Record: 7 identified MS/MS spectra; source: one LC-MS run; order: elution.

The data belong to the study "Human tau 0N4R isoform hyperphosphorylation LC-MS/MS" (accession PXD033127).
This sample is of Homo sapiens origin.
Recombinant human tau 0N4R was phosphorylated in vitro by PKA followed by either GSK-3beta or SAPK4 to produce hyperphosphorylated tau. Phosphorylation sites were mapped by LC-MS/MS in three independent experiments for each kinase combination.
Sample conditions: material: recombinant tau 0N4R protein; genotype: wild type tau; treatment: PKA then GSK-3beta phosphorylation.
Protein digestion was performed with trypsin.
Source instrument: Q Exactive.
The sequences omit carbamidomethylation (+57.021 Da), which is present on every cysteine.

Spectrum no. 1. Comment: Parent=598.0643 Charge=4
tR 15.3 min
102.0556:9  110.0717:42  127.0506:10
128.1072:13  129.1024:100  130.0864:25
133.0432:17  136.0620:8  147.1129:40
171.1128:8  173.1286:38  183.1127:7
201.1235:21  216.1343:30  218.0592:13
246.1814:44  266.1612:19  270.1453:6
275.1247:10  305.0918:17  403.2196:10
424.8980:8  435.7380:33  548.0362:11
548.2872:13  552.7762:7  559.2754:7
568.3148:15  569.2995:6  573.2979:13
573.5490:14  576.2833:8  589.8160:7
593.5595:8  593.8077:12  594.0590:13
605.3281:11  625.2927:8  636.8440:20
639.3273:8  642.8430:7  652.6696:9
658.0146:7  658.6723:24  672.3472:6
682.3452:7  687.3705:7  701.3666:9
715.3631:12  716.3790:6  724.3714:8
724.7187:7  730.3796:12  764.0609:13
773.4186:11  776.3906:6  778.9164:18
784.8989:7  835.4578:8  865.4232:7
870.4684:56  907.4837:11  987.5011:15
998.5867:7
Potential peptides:
  VTSKCGSLGNIHHKPGGGQVEVK, 99%
Calculated monoisotopic mass: 2388.2332 Da
Mass error: -2.1 ppm
Cleavages seen: 15 of 22
Residues whose order the peaks leave open: G6-S7, G9-I11, H13-K14, G16-Q19
Fragment ions:
  147.1129 y1
  246.1814 y2
  773.4186 y8
  870.4684 y9
  435.7380 y9^2
  568.3148 y11^2
  636.8440 y12^2
  424.8980 y12^3
  778.9164 y15^2
  835.4578 y16^2
  907.4837 y18^2
  605.3281 y18^3
  987.5011 y19^2
  658.6723 y19^3
  701.3666 y20^3
  730.3796 y21^3
  548.0362 y21^4
  764.0609 y22^3
  573.2979 y22^4
  201.1235 b2
  576.2833 b5
  639.3273 b19^3
  672.3472 b20^3
  715.3631 b21^3
  129.1024 y1-H2O
  130.0864 y1-NH3
  183.1127 b2-H2O
  270.1453 b3-H2O
  173.1286 a2
  548.2872 a5
  593.5595 p-H2O^4
  593.8077 p-NH3^4
  171.1128 internal LG
  216.1343 internal SK
  218.0592 internal CG
  266.1612 internal HK
  275.1247 internal HH
  305.0918 internal CGS
  403.2196 internal HHK
  102.0556 imm E
  110.0717 imm H
  133.0432 imm C(cam)
  573.5490 y22^4 13C
  594.0590 p-NH3^4 13C

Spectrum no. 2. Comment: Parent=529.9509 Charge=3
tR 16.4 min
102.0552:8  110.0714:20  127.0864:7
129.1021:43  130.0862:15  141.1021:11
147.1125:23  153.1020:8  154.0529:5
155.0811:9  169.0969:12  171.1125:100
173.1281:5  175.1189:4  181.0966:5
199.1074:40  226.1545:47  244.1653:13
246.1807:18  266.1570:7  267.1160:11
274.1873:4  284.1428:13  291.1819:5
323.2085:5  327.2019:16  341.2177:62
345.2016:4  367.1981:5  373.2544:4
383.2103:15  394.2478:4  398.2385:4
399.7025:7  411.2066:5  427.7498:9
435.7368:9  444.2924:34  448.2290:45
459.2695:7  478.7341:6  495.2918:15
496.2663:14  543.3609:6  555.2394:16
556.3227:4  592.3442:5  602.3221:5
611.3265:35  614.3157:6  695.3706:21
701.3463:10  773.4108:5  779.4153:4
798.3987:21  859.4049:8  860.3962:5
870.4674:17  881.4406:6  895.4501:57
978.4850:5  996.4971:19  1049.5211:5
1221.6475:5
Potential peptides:
  TPPAPKTPPSSGEPPK, 99%
Calculated monoisotopic mass: 1586.8304 Da
Mass error: +0.3 ppm
Cleavages seen: 11 of 15
Residues whose order the peaks leave open: P3-A4, P5-K6, S11-E13
Fragment ions:
  147.1125 y1
  244.1653 y2
  341.2177 y3
  171.1125 y3^2
  614.3157 y6
  701.3463 y7
  798.3987 y8
  399.7025 y8^2
  895.4501 y9
  448.2290 y9^2
  996.4971 y10
  1221.6475 y12
  611.3265 y12^2
  695.3706 y14^2
  496.2663 y15^3
  199.1074 b2
  367.1981 b4
  592.3442 b6
  129.1021 y1-H2O
  130.0862 y1-NH3
  226.1545 y2-H2O
  323.2085 y3-H2O
  978.4850 y10-H2O
  602.3221 y12-H2O^2
  181.0966 b2-H2O
  773.4108 b8-NH3
  870.4674 b9-NH3
  435.7368 b9-NH3^2
  141.1021 internal PA-CO
  169.0969 internal PA
  327.2019 internal PKT
  398.2385 internal APKT
  495.2918 internal PAPKT
  555.2394 internal PPSSGE
  102.0552 imm E

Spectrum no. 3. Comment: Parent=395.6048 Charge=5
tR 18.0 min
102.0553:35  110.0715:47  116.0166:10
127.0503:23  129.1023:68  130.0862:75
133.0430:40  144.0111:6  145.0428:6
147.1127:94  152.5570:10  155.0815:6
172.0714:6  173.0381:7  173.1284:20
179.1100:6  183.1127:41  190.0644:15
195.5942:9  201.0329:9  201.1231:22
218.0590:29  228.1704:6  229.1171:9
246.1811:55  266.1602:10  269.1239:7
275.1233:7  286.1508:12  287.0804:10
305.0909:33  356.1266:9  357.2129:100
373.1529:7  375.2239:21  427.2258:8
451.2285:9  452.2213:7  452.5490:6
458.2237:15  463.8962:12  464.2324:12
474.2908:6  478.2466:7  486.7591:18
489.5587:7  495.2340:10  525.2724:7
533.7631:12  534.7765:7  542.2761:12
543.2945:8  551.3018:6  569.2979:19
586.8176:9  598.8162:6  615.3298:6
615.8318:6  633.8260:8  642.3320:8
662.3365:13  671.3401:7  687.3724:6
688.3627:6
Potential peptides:
  CGSLGNIHHKPGGGQVEVK, 90%
Calculated monoisotopic mass: 1972.9901 Da
Mass error: -1.3 ppm
Cleavages seen: 7 of 18
Residues whose order the peaks leave open: C1-G2, L4-G14
Fragment ions:
  147.1127 y1
  246.1811 y2
  375.2239 y3
  474.2908 y4
  218.0590 b2
  305.0909 b3
  458.2237 b14^3
  129.1023 y1-H2O
  130.0862 y1-NH3
  228.1704 y2-H2O
  357.2129 y3-H2O
  179.1100 y3-H2O^2
  427.2258 y9-NH3^2
  287.0804 b3-H2O
  133.0430 a1
  190.0644 a2
  155.0815 internal PG
  172.0714 internal GN
  173.1284 internal SL-CO
  183.1127 internal SL-H2O
  201.1231 internal SL
  229.1171 internal VE
  266.1602 internal HK
  269.1239 internal PGGG
  275.1233 internal HH
  102.0553 imm E
  110.0715 imm H

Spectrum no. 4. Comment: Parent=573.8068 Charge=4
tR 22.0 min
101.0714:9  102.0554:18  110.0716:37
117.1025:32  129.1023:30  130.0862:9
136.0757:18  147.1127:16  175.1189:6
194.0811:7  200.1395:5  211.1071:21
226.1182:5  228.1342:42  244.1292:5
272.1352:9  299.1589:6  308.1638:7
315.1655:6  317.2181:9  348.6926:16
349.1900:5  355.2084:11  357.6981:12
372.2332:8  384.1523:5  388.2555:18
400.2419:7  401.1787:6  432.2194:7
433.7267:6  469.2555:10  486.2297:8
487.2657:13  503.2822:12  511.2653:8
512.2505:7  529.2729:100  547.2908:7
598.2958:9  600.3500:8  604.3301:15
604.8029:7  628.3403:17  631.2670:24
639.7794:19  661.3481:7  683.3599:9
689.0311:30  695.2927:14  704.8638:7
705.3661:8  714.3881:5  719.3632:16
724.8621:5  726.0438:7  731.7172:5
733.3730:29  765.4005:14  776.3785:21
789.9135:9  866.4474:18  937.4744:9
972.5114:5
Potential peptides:
  DRVQSKIGSLDNITHVPGGGNK, 99%
Calculated monoisotopic mass: 2291.1982 Da
Mass error: -0.0 ppm
Cleavages seen: 13 of 21
Residues whose order the peaks leave open: D1-R2, V3-K6, N12-I13, G18-N21
Fragment ions:
  147.1127 y1
  432.2194 y5
  529.2729 y6
  628.3403 y7
  765.4005 y8
  866.4474 y9
  433.7267 y9^2
  547.2908 y11^2
  604.8029 y12^2
  661.3481 y13^2
  704.8638 y14^2
  733.3730 y15^2
  789.9135 y16^2
  272.1352 b2
  714.3881 b6
  357.6981 b6^2
  129.1023 y1-H2O
  130.0862 y1-NH3
  244.1292 y2-NH3
  512.2505 y6-NH3
  724.8621 y15-NH3^2
  348.6926 b6-H2O^2
  705.3661 b13-NH3^2
  200.1395 internal VQ-CO
  228.1342 internal VQ
  315.1655 internal VQS
  101.0714 imm Q
  110.0716 imm H
Likely co-fragmented peptide: KDQGGYTMHQDQEGDTDAGLK/4 at m/z 574.25, with y3 317.2181, y4 388.2555, b5 486.2297, y5 503.2822, y6 604.3301, y8 776.3785

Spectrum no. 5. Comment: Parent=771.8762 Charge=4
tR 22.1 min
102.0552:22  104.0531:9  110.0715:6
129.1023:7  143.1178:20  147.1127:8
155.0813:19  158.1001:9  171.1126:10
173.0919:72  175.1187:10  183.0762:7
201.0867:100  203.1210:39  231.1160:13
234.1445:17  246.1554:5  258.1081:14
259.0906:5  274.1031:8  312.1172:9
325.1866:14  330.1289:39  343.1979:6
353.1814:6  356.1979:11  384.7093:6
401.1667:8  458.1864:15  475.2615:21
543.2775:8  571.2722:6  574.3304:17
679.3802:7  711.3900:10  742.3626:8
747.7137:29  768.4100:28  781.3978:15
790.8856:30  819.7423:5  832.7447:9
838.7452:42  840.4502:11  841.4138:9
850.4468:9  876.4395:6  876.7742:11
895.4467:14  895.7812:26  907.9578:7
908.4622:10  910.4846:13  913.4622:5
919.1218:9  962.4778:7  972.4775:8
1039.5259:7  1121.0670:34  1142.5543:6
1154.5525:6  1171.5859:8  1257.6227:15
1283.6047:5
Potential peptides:
  AEEAGIGDTPSLEDEAAGHVTQARMVSKSK, 90%
Calculated monoisotopic mass: 3083.4830 Da
Mass error: -2.4 ppm
Cleavages seen: 14 of 29
Residues whose order the peaks leave open: A1-E2, P10-L12, E15-R24, M25-K28
Fragment ions:
  147.1127 y1
  234.1445 y2
  679.3802 y6
  850.4468 y16^2
  907.9578 y17^2
  972.4775 y18^2
  1121.0670 y21^2
  747.7137 y21^3
  1171.5859 y22^2
  781.3978 y22^3
  819.7423 y23^3
  1257.6227 y24^2
  838.7452 y24^3
  876.4395 y25^3
  895.4467 y26^3
  919.1218 y27^3
  201.0867 b2
  330.1289 b3
  401.1667 b4
  458.1864 b5
  571.2722 b6
  129.1023 y1-H2O
  183.0762 b2-H2O
  312.1172 b3-H2O
  173.0919 a2
  543.2775 a6
  143.1178 internal GI-CO
  171.1126 internal GI
  203.1210 internal MV-CO
  231.1160 internal MV
  258.1081 internal EAG
  259.0906 internal EE
  274.1031 internal GDT
  102.0552 imm E
  104.0531 imm M
  110.0715 imm H
  876.7742 y25^3 13C
  895.7812 y26^3 13C
  908.4622 y17^2 13C

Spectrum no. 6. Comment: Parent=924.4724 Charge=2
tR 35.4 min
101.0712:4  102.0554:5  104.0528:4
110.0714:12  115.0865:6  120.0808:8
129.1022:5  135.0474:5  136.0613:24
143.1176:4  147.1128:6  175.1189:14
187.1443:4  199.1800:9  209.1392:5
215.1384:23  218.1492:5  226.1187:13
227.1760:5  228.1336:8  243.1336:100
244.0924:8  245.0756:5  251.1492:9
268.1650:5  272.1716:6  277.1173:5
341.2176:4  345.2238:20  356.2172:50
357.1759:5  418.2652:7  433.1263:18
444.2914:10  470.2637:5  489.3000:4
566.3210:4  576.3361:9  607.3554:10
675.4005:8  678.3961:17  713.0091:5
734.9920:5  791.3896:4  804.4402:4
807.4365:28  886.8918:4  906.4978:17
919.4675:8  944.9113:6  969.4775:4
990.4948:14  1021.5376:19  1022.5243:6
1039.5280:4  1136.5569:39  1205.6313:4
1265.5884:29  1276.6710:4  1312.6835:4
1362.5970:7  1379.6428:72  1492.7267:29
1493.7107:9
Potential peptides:
  LEIINEDDVEAYVGLR, 99%
Calculated monoisotopic mass: 1846.9313 Da
Mass error: -0.5 ppm
Cleavages seen: 13 of 15
Residues whose order the peaks leave open: L1-E2, G14-L15
Fragment ions:
  175.1189 y1
  345.2238 y3
  444.2914 y4
  607.3554 y5
  678.3961 y6
  807.4365 y7
  906.4978 y8
  1021.5376 y9
  1136.5569 y10
  1265.5884 y11
  1379.6428 y12
  1492.7267 y13
  243.1336 b2
  356.2172 b3
  566.3210 b5-NH3
  215.1384 a2
  199.1800 internal II-CO
  227.1760 internal II
  228.1336 internal IN
  244.0924 internal NE
  245.0756 internal ED
  341.2176 internal IIN
  357.1759 internal INE
  470.2637 internal EIIN
  102.0554 imm E

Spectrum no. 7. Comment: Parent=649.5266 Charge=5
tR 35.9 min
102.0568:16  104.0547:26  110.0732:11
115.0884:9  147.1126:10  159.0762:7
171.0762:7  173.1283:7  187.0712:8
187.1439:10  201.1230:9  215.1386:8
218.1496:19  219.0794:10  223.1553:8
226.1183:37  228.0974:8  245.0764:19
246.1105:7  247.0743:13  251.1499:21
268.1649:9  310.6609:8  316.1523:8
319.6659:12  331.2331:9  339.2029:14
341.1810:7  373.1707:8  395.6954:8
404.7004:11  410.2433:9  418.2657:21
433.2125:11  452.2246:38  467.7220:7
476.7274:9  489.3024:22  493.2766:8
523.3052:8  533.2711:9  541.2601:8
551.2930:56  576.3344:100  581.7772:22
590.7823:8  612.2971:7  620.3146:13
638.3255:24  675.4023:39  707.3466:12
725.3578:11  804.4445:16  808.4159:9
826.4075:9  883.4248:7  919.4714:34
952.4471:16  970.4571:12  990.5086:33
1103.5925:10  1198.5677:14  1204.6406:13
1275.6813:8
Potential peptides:
  HLSNVSSTGSIDMVDSPQLATLADEVSASLAK, 99%
Calculated monoisotopic mass: 3242.5977 Da
Mass error: -0.3 ppm
Cleavages seen: 22 of 31
Residues whose order the peaks leave open: H1-L2, S3-N4, I11-D12, M13-L19
Fragment ions:
  147.1126 y1
  218.1496 y2
  331.2331 y3
  418.2657 y4
  489.3024 y5
  576.3344 y6
  675.4023 y7
  804.4445 y8
  919.4714 y9
  990.5086 y10
  1103.5925 y11
  1204.6406 y12
  1275.6813 y13
  251.1499 b2
  452.2246 b4
  551.2930 b5
  638.3255 b6
  319.6659 b6^2
  725.3578 b7
  826.4075 b8
  883.4248 b9
  970.4571 b10
  1198.5677 b12
  201.1230 y2-NH3
  620.3146 b6-H2O
  310.6609 b6-H2O^2
  707.3466 b7-H2O
  404.7004 b8-H2O^2
  433.2125 b9-H2O^2
  952.4471 b10-H2O
  476.7274 b10-H2O^2
  533.2711 b11-H2O^2
  590.7823 b12-H2O^2
  223.1553 a2
  159.0762 internal TG
  187.0712 internal AD
  187.1439 internal TL-CO
  215.1386 internal TL
  219.0794 internal DM-CO
  226.1183 internal PQ
  228.0974 internal STG-H2O
  245.0764 internal DE
  246.1105 internal STG
  247.0743 internal DM
  316.1523 internal SID
  339.2029 internal PQL
  373.1707 internal GSID
  104.0547 imm M
  110.0732 imm H